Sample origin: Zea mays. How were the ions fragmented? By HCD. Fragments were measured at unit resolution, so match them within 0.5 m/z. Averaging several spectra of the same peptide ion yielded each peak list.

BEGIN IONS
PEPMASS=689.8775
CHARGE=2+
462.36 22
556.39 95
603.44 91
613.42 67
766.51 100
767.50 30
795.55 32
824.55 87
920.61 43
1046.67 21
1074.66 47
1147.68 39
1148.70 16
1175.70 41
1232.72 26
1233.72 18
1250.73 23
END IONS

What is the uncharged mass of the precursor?
Applying (m/z − 1.00728) × 2 yields 1377.740 Da.

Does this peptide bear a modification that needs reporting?
None to report.

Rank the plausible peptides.
RGYLLYGPPGTGK (99%)

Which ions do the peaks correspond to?
ion	m/z
a4	462.36
y6	556.39
b5	603.44
y7	613.42
b6	766.51
b6 13C	767.50
b8	920.61
a10	1046.67
b10	1074.66
b11	1175.70
b12	1232.72
b12 13C	1233.72

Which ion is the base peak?
The ion b6 gives the peak at m/z 766.51; it corresponds to the first 6 residues (RGYLLY), charge 1+.

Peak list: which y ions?
y6 and y7.

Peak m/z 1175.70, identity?
m/z 1175.70 is identified as b11, representing the first 11 residues (RGYLLYGPPGT), charge 1+.